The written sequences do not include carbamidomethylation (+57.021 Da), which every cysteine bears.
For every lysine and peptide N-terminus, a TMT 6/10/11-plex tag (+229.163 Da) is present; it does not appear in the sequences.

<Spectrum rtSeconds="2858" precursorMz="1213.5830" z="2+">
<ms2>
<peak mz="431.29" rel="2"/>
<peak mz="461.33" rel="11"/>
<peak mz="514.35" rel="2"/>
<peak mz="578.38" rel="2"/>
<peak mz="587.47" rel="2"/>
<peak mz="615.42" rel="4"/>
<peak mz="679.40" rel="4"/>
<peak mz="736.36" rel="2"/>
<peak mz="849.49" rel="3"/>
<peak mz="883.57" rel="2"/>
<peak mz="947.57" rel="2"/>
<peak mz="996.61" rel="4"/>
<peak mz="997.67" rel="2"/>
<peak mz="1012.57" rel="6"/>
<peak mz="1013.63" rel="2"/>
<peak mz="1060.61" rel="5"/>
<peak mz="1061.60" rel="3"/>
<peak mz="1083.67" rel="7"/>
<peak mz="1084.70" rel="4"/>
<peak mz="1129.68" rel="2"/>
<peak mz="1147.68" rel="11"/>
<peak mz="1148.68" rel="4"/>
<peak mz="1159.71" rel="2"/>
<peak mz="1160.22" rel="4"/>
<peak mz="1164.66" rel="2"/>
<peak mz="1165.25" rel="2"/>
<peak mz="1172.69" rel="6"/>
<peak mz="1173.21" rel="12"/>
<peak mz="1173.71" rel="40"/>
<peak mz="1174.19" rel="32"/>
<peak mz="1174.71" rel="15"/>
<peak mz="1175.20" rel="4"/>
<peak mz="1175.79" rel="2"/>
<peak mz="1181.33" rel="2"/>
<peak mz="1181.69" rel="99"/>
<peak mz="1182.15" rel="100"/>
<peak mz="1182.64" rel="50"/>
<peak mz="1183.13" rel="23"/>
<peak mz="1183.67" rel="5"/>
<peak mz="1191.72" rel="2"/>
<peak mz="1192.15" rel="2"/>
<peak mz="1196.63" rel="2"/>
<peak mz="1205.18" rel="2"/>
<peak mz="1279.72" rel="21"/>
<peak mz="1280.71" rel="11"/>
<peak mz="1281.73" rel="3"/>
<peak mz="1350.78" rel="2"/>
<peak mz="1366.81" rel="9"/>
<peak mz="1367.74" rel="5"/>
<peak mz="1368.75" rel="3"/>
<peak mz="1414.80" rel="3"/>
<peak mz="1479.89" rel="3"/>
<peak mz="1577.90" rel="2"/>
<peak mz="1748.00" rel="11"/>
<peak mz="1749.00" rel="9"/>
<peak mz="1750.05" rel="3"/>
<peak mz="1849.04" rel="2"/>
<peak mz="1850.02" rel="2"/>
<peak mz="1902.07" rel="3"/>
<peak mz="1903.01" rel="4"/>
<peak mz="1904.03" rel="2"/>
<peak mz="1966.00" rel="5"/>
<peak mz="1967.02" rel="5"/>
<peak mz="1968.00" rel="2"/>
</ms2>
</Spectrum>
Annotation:
431.29  b2
461.33  y4
578.38  b3
679.40  b4
736.36  y6
849.49  y7
947.57  b7
1012.57  y8
1013.63  y8 M+1
1060.61  b8
1061.60  b8 M+1
1129.68  b9-H2O
1147.68  b9
1148.68  b9 M+1
1164.66  y10-H2O
1182.64  y10
1279.72  y11
1280.71  y11 M+1
1366.81  y12
1367.74  y12 M+1
1414.80  b12
1479.89  y13
1577.90  b13
1748.00  y16
1749.00  y16 M+1
1849.04  y17
1850.02  y17 M+1
1966.00  b16
1967.02  b16 M+1
Suggested sequence: NSM(+15.99)TPGNLSPGIYLCN(+0.98)ATNR, good
PTMs: oxidation on M3 and deamidation on N16; Formula: C98[13C]4H165N28[15N]O35S2; Calculated mass: 2425.1569 Da

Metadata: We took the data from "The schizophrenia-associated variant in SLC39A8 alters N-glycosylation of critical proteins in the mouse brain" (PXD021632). The study asks whether the schizophrenia-associated A391T variant of the manganese transporter SLC39A8 changes protein N-glycosylation in the brain, using homozygous knock-in mice compared with wild type. Cortex N-glycopeptides from several mice were enriched, TMT-labelled, pooled and fractionated by high-pH reversed phase. These runs are fractions of one multiplexed pool. The sample: organism: Mus musculus; material: cerebral cortex; time: adult; extract: N-glycopeptides (HILIC and multi-lectin enrichment, PNGase F deglycosylated); fraction: 11. Proteolysis was carried out with trypsin. The peptide ions were fragmented by CID; the mass spectrometer was Orbitrap Fusion Lumos. The fragment scans are low resolution (about ±0.5 m/z).